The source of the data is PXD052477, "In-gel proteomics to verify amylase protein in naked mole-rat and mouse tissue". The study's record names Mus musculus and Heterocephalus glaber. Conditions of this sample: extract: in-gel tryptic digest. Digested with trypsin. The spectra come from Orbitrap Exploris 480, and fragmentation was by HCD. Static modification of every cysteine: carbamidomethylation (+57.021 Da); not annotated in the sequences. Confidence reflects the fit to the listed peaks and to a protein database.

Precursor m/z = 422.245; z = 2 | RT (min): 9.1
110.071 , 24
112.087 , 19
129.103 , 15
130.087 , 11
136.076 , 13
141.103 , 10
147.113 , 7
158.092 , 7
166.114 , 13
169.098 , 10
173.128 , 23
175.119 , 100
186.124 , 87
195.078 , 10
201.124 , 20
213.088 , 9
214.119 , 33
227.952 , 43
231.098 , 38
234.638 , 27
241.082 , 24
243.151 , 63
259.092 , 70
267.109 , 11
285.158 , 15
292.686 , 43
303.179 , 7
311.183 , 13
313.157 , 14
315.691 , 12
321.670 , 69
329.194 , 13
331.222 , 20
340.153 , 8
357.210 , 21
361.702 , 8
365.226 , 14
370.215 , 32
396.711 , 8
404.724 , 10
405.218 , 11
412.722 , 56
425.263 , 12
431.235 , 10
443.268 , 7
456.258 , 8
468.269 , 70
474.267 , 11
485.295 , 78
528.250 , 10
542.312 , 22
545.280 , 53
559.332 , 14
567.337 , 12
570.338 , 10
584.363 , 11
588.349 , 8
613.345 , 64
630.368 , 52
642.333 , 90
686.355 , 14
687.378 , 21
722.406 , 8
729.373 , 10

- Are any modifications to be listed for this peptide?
  No reportable modification.

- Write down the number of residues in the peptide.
  Number of residues: 7.

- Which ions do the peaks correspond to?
  175.12 y1 +R, 331.22 y2 +R, 559.33 y4 +VE, 630.37 y5 +A, 315.69 y5(2+), 365.23 y6(2+) +V, 214.12 b2 +NV, 285.16 b3 +A, 158.09 y1-17, 542.31 y4-17, 613.35 y5-17, 186.12 a2, 456.26 int(AVER), 112.09 immonium R-17

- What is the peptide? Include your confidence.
  NVAVERR (prob. 95%)

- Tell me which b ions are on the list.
  b2 and b3.